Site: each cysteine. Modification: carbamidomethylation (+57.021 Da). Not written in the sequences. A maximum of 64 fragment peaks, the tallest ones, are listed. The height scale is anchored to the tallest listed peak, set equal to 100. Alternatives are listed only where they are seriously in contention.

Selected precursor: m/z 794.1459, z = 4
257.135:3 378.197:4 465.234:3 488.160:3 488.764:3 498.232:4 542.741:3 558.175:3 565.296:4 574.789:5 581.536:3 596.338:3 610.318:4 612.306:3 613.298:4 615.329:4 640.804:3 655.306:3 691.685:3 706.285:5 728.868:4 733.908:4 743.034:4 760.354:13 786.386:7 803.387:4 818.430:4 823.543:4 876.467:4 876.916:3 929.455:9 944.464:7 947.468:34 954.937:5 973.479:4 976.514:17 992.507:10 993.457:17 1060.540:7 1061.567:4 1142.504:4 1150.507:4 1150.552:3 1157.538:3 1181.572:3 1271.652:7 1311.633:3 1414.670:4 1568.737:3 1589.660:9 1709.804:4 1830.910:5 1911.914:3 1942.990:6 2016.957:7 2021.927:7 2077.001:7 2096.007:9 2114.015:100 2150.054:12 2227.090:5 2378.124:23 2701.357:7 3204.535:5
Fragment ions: {"465.234": "b9-H2O++", "728.868": "b14++", "743.034": "y20+++", "786.386": "y14-H2O++", "818.430": "b8", "929.455": "b9-H2O", "944.464": "y17++", "947.468": "b9", "1060.540": "b10", "1830.910": "y16", "2016.957": "y18", "2096.007": "y19-H2O", "2114.015": "y19", "2227.090": "y20"}
Candidate sequences:
1) LKTEGSTTEIPEGLQLHTVGCGTAFDFHK 90%
Modifications: only the fixed ones; Theoretical neutral mass: 3172.5499 Da; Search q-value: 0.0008; From protein: Dynein axonemal intermediate chain 1 (Dnai1, Q8C0M8); Residues: 479-507; Observed mass: 3172.554 Da; Order not shown by the fragments: L1-T8, Q15-K29

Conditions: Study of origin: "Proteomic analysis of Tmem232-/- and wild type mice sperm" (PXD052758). Species: Mus musculus. The study asks how loss of the transmembrane protein TMEM232 causes immotile, malformed sperm and male infertility in mice. Sperm from caudal epididymides of three Tmem232 knockout and three wild-type adult mice were compared by TMT-labelled quantitative proteomics. Sperm lysed in 8 M urea with protease inhibitors, sonicated, BCA-quantified, trypsin-digested, TMT-labelled; UPLC coupled to timsTOF Pro; MaxQuant search against UniProt mouse. Conditions of this sample: material: sperm from caudal epididymis; time: 8 weeks old; multiplexed genotypes: Tmem232 knockout and wild type. Cleaved with trypsin. Instrument for these spectra: timsTOF Pro. Note that fragments of known charge are reported as if singly charged.